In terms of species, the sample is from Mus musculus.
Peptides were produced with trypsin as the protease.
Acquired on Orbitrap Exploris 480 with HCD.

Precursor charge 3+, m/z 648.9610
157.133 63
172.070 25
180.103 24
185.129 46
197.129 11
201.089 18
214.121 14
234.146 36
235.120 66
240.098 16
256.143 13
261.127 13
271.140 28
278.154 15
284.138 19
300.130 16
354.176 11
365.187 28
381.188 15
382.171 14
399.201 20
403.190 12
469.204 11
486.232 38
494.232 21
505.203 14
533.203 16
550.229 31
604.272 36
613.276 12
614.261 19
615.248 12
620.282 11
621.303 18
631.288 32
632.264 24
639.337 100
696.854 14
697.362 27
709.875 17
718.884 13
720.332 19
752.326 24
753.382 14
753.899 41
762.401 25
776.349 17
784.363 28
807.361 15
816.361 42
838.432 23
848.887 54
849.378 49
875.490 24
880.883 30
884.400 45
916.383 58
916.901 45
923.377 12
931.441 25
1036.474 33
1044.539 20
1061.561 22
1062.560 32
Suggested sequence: LAEQAERYDEM[+15.9949]VESMK [fairly confident]
Chemical formula: C80H129N21O31S2; Calculated monoisotopic mass: 1943.8605 Da; Precursor mass error: +0.4 ppm; Explained intensity: 30%; Taxon: Mus musculus; Observed mass: 1943.861 Da
Annotation:
157.133 63 a2
172.070 25 n/a
180.103 24 n/a
185.129 46 b2
197.129 11 n/a
201.089 18 n/a
214.121 14 n/a
234.146 36 n/a
235.120 66 n/a
240.098 16 n/a
256.143 13 n/a
261.127 13 y2-NH3
271.140 28 n/a
278.154 15 y2
284.138 19 n/a
300.130 16 n/a
354.176 11 n/a
365.187 28 y3
381.188 15 n/a
382.171 14 n/a
399.201 20 n/a
403.190 12 n/a
469.204 11 n/a
486.232 38 n/a
494.232 21 y4
505.203 14 n/a
533.203 16 n/a
550.229 31 n/a
604.272 36 n/a
613.276 12 n/a
614.261 19 n/a
615.248 12 n/a
620.282 11 n/a
621.303 18 n/a
631.288 32 n/a
632.264 24 n/a
639.337 100 n/a
696.854 14 n/a
697.362 27 n/a
709.875 17 n/a
718.884 13 n/a
720.332 19 y12-CH4SO^2
752.326 24 y12^2
753.382 14 n/a
753.899 41 n/a
762.401 25 n/a
776.349 17 n/a
784.363 28 y13-CH4SO^2
807.361 15 y13-H2O^2
816.361 42 y13^2
838.432 23 n/a
848.887 54 y14-CH4SO^2
849.378 49 n/a
875.490 24 n/a
880.883 30 y14^2
884.400 45 y15-CH4SO^2
916.383 58 y15^2
916.901 45 n/a
923.377 12 n/a
931.441 25 n/a
1036.474 33 n/a
1044.539 20 n/a
1061.561 22 n/a
1062.560 32 n/a